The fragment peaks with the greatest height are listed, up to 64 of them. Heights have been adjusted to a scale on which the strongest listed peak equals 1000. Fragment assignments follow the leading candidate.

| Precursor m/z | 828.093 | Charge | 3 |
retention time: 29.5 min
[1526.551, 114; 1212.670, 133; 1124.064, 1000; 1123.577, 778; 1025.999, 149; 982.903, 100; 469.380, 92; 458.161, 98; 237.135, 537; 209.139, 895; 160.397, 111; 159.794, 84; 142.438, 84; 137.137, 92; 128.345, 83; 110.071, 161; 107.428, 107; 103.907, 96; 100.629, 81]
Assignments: y(11) at 1212.670 | y(20)^2+ at 1123.577 | b(2) +HV at 237.135 | a(2) at 209.139 | imm H at 110.071
Candidates:
#1 HVPVYVTEDMVGHKLGEFAPTR | 60%
Neutral mass: 2481.257 Da

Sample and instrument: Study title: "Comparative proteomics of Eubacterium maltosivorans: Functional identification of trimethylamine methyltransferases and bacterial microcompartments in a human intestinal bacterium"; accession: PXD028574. Sample species: Eubacterium maltosivorans. Experimental condition: material: cells; medium: basal medium with 2.5 g/L peptone and 2.5 g/L yeast extract; treatment: carnitine; dose: 20 mM; time: late exponential phase. The sample was digested using trypsin. MS instrument: Orbitrap Exploris 480 | fragmentation: HCD.